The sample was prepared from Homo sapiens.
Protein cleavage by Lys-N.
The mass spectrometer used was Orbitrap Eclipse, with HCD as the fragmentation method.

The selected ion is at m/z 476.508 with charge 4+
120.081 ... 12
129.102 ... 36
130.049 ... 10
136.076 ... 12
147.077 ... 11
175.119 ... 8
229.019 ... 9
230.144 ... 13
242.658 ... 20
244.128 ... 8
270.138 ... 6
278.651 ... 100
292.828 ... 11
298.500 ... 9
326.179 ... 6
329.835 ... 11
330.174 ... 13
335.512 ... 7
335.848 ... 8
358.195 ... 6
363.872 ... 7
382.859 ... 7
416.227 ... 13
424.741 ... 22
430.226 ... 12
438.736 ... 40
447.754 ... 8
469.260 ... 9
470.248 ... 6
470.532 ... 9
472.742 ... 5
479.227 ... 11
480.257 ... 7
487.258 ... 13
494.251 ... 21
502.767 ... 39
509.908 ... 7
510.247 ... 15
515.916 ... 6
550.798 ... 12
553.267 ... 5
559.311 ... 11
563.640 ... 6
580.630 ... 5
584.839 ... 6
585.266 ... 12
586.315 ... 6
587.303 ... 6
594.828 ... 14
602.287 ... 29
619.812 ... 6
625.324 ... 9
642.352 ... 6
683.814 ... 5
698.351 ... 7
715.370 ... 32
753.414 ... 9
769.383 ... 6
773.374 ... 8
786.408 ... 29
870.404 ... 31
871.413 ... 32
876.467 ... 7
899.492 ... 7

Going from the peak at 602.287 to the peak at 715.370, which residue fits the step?
It works out to 113.083, which fits leucine or isoleucine (L/I) (residue mass 113.084).

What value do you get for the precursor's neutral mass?
1902.003 Da; that is (m/z − 1.00728) times 4.

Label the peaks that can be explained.
147.077: y1, 487.258: y4, 602.287: y5, 715.370: y6, 358.195: y6²⁺, 786.408: y7, 899.492: y8, 642.352: b5, 876.467: b7, 438.736: b7²⁺, 292.828: b7³⁺, 502.767: b8²⁺, 335.512: b8³⁺, 559.311: b9²⁺, 594.828: b10²⁺, 586.315: b15³⁺, 130.049: y1-NH3, 469.260: y4-H2O, 585.266: y5-NH3, 698.351: y6-NH3, 769.383: y7-NH3, 625.324: b5-NH3, 430.226: b7-NH3²⁺, 494.251: b8-NH3²⁺, 550.798: b9-NH3²⁺, 335.848: b8³⁺ 13C

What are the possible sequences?
KERVEPHQLAIDRPSQ - 0.99

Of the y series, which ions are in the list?
y1, y4, y5, y6, y7 and y8.

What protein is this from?
Alpha-tubulin N-acetyltransferase 1 (ATAT1, Q5SQI0), residues 146 to 161.

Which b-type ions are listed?
b5, b7, b8, b9, b10 and b15.